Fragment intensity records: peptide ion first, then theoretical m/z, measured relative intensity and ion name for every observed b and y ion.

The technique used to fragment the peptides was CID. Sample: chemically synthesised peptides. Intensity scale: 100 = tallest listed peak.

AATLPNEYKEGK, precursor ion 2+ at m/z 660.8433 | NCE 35
204.134 3 y2
244.129 9 b3
333.177 2 y3
357.213 2 b4
461.272 2 y4
482.740 18 y8 2+
539.282 13 y9 2+
589.806 17 y10 2+
624.335 6 y5
625.325 5 y11 2+
753.378 2 y6
867.421 4 y7
964.473 100 y8
1077.557 5 y9
1117.552 9 b10
1174.574 1 b11
1178.605 3 y10

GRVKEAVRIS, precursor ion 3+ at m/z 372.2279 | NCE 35
157.103 3 b3 2+
214.130 25 b2
219.134 9 y2
221.150 9 b4 2+
237.655 3 y4 2+
273.174 5 y5 2+
285.672 77 b5 2+
313.198 31 b3
321.190 32 b6 2+
337.695 15 y6 2+
375.235 6 y3
401.743 5 y7 2+
441.293 91 b4
448.775 26 b8 2+
451.277 9 y8 2+
474.303 62 y4
505.317 8 b9 2+
529.327 2 y9 2+
545.341 100 y5
570.336 6 b5
674.383 20 y6

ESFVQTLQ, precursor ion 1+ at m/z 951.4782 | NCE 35
361.208 3 y3
364.150 3 b3
463.219 6 b4
489.267 16 y4
588.335 6 y5
591.277 15 b5
692.325 20 b6
735.404 4 y6
805.409 100 b7

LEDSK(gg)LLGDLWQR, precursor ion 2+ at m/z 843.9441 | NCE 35
303.178 6 y2
358.161 3 b3
444.240 1 y7 2+
445.193 5 b4
489.257 20 y3
602.341 31 y4
621.851 5 y9 2+
665.367 16 y10 2+
687.331 12 b5
692.859 1 b11 2+
717.368 18 y5
722.881 21 y11 2+
756.888 3 b12 2+
774.389 100 y6
787.402 17 y12 2+
800.415 33 b6
887.473 54 y7
913.499 50 b7
970.520 10 b8
1000.557 40 y8
1085.547 11 b9
1198.631 13 b10
1242.695 4 y9
1329.727 2 y10
1384.711 7 b11
1444.754 2 y11
1512.769 8 b12